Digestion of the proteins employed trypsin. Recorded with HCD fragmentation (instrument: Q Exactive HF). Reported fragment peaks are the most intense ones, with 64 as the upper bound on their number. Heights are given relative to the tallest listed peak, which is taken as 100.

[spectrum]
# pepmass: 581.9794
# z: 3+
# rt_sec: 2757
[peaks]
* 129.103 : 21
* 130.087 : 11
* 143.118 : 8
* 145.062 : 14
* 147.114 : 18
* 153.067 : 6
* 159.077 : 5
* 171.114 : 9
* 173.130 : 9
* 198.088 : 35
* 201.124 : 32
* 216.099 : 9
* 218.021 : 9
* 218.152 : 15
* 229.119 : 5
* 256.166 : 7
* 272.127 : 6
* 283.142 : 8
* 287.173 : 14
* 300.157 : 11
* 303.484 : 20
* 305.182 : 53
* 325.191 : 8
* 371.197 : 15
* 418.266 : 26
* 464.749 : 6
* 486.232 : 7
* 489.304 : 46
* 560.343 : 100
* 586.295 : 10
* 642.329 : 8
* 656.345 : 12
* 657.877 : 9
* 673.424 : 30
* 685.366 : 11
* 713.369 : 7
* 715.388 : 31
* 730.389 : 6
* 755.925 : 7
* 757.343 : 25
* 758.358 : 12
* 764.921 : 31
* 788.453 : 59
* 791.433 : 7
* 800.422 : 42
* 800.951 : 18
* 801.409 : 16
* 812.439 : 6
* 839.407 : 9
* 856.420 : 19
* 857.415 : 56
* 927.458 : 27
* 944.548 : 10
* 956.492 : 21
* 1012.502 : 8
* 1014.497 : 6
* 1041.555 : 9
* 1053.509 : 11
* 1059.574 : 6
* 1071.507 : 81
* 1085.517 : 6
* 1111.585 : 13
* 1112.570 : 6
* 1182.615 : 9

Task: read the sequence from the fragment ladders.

The precursor ion at m/z 581.9794 carries charge 3+, so its neutral mass is 1742.916 Da.

y ions in order from the C-terminus, measured from water plus a proton (19.018):
y1 147.114: +128.096 = K
y2 218.152: +71.038 = A
y3 305.182: +87.030 = S
y4 418.266: +113.084 = L/I
y5 489.304: +71.038 = A
y6 560.343: +71.039 = A
y7 673.424: +113.081 = L/I
y8 788.453: +115.029 = D
y ion 944.548: +156.095 = perhaps R, or G + V (order unknown)
y ion 1059.574: +115.026 = D
Step from the final y ion to the whole peptide (MH+): 684.35 = residues not identified by this step

b series, N-terminal residue first, counted from a proton (1.007):
b2 145.062: +144.055 = perhaps G + S (order unknown)
b3 216.099: +71.037 = A
b ion 586.295: +370.196 = residues not identified by this step
b ion 685.366: +99.071 = V
b ion 857.415: +172.049 = perhaps D + G (order unknown)
b ion 956.492: +99.077 = V
b ion 1071.507: +115.015 = D

Across the two ladders, b 857.415 to the complement of y 944.548: 57.03 = G

Putting the steps together: [144.055]A[370.196]VDGVDLAALSAK. This is not a full sequence. L = Leu or Ile.

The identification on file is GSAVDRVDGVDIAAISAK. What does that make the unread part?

GS accounts for the 144.055 gap (calc. 144.053).
VDR accounts for the 370.196 gap (calc. 370.196).
The peptide's calculated mass is 1742.916 Da.

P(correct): 99%
Fragment ions: {"y1-H2O": 129.103, "y1-NH3": 130.087, "int. AV-CO": 143.118, "b2": 145.062, "y1": 147.114, "int. SA": 159.077, "int. AV": 171.114, "b3-H2O": 198.088, "y2-NH3": 201.124, "b3": 216.099, "y2": 218.152, "int. DI": 229.119, "int. IAA": 256.166, "int. VDG": 272.127, "y3-H2O": 287.173, "int. DIA": 300.157, "y3": 305.182, "int. VDGV": 371.197, "y4": 418.266, "int. DRVD": 486.232, "y5": 489.304, "y6": 560.343, "b6": 586.295, "y13++": 657.877, "y7": 673.424, "b7": 685.366, "y14++": 715.388, "y15-H2O++": 755.925, "y15++": 764.921, "y8": 788.453, "y16-H2O++": 791.433, "b9-H2O": 839.407, "b9": 857.415, "y10": 944.548, "b10": 956.492, "y11-H2O": 1041.555, "b11-H2O": 1053.509, "y11": 1059.574, "b11": 1071.507}